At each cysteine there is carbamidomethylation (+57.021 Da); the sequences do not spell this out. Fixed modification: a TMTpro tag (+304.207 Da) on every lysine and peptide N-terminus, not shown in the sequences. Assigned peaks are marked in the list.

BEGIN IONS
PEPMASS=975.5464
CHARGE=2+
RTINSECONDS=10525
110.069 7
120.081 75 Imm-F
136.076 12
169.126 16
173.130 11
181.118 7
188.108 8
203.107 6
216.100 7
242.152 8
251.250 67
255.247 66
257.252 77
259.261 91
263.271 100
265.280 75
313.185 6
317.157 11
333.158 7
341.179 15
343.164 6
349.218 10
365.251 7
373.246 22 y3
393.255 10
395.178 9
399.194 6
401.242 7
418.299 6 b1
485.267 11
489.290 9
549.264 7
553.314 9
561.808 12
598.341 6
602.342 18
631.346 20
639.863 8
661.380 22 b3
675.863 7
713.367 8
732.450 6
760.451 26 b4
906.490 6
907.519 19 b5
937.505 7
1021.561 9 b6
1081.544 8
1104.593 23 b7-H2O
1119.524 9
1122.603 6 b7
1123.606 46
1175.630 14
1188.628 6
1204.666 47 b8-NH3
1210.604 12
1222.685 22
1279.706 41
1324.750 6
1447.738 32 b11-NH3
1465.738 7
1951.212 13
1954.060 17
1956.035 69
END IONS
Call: LQDVFNTVGADIIQL
Certainty: 0.99
PTMs: only the fixed ones | Chemical formula: C82[13C]7H145N19[15N]2O27 | Calculated mass: 1949.0794 Da | Matched intensity: 21% | Cleavages seen: 7 of 14 | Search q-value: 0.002 | Protein's organism: Cricetulus griseus | Precursor neutral mass: 1949.078 Da | Specificity: one end was not made by the enzyme | Residues whose order the peaks leave open: Q2-D3, V8-I12, I13-L15

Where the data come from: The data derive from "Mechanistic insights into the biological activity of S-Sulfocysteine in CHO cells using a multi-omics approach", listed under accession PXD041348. The sample under study is from Cricetulus griseus. Experimental condition: run type: fraction series; strain: CHO-K1 GS; material: cells; extract: tryptic peptides, high pH reversed-phase fraction; fraction: fraction 3. The proteins were cleaved with trypsin. Data acquired on timsTOF Pro.